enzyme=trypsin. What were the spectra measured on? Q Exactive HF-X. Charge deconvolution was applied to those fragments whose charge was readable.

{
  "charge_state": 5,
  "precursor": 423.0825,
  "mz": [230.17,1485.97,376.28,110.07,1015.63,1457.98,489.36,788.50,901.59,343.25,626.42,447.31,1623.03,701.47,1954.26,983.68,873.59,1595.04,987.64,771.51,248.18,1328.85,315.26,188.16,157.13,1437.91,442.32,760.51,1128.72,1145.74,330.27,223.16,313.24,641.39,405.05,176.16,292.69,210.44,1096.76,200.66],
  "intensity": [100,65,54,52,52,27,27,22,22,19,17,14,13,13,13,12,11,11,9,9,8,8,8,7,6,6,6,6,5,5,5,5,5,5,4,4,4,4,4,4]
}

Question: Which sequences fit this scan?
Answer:
* (tmt)-NK(tmt)SLNLK(tmt)HIK(tmt), almost certain, 99%

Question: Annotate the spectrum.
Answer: 230.17 is whole tag; 1485.97 is b_7; 376.28 is y_1; 110.07 is immonium H; 1015.63 is b_5; 1457.98 is a_7; 489.36 is y_2; 788.50 is b_3; 901.59 is b_4; 626.42 is y_3; 1623.03 is b_8; 701.47 is b_2; 983.68 is y_4; 873.59 is a_4; 1595.04 is a_8; 987.64 is a_5; 760.51 is a_3; 1128.72 is b_6; 1096.76 is y_5

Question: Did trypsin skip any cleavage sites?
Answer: Total missed: 2 (after K2 and K7).